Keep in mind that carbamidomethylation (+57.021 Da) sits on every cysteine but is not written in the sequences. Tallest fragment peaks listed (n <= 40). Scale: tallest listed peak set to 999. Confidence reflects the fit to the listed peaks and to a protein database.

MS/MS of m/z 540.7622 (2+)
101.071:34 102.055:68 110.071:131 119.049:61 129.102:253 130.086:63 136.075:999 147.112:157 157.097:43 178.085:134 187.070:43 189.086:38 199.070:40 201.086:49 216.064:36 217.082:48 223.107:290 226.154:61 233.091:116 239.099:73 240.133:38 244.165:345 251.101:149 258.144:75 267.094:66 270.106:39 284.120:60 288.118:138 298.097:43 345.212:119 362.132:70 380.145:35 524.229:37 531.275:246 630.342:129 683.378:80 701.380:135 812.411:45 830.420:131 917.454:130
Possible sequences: no reliable match
Measured neutral mass: 1079.510 Da

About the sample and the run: Cleaved with trypsin. What were the spectra measured on? Q Exactive. Peaks come from MaxQuant's processed lists, in which most multiply charged fragments are given as 1+.